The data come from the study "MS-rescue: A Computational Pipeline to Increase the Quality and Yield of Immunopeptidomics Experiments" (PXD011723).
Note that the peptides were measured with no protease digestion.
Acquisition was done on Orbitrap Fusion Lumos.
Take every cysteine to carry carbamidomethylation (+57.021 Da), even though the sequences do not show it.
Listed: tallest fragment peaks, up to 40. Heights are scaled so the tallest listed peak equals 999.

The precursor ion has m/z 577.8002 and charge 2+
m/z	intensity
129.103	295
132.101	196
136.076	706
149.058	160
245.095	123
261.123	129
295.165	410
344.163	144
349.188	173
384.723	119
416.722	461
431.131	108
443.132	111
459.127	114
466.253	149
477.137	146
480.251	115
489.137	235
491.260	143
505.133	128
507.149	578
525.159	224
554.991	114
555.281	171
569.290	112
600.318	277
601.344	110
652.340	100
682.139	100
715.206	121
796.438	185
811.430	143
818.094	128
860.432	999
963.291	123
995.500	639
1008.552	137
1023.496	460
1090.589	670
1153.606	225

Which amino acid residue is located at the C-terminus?
The residue is leucine or isoleucine (L/I).

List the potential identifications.
M[Oxidation]PVKQPYYL (0.99)

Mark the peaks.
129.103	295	?
132.101	196	y1
136.076	706	immonium Y
149.058	160	?
245.095	123	b2
261.123	129	internal PY
295.165	410	y2
344.163	144	b3
349.188	173	b6^2
384.723	119	?
416.722	461	?
431.131	108	?
443.132	111	?
459.127	114	?
466.253	149	?
477.137	146	?
480.251	115	?
489.137	235	?
491.260	143	?
505.133	128	?
507.149	578	?
525.159	224	?
554.991	114	?
555.281	171	y4
569.290	112	parent-NH3^2
600.318	277	b5
601.344	110	?
652.340	100	?
682.139	100	?
715.206	121	?
796.438	185	b7-CH4SO
811.430	143	y6
818.094	128	?
860.432	999	b7
963.291	123	?
995.500	639	a8
1008.552	137	?
1023.496	460	b8
1090.589	670	?
1153.606	225	?